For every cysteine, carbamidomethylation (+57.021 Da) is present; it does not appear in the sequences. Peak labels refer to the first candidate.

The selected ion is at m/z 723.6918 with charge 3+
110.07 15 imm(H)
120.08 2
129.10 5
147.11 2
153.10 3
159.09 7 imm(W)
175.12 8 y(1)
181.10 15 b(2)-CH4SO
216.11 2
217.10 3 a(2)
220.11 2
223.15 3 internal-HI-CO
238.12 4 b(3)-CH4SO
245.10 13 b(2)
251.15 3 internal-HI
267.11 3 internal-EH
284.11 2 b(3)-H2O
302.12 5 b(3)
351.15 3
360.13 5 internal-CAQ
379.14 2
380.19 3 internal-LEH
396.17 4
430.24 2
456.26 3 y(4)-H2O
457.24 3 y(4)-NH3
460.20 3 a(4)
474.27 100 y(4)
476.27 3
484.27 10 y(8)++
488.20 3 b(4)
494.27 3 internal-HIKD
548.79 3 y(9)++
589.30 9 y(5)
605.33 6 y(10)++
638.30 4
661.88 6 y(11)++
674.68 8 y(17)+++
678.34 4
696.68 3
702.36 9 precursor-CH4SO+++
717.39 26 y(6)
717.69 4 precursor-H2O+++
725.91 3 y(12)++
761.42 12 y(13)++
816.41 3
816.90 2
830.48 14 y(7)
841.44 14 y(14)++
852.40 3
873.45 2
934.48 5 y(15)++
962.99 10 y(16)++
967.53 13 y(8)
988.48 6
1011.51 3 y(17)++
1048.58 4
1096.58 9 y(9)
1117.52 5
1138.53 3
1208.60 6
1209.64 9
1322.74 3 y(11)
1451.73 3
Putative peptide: M[+15.9949]PGWCAQLLEHIKDPTTR
Chance of being right: 0.99
Molecular formula: C94H149N27O28S2; Monoisotopic mass: 2168.0507 Da; Precursor error: +1.3 ppm; Matched intensity: 80%; Backbone bonds with an ion: 15 of 17; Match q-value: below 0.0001; Organism: Helicobacter cinaedi; Measured neutral mass: 2168.054 Da; Residues the ladder does not order: P15-T17

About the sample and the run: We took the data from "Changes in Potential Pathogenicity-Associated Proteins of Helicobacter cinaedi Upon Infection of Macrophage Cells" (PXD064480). The analysed material came from Helicobacter cinaedi CCUG 18818 = ATCC BAA-847. Bacterial cells lysed in SDS/urea, reduced with DTT, alkylated with iodoacetamide, trypsin digested, StageTip desalted; nanoLC on 50 cm C18 column, Q Exactive HF-X DDA top-15 HCD; Mascot and X! Tandem search. Enzyme used for proteolysis: trypsin.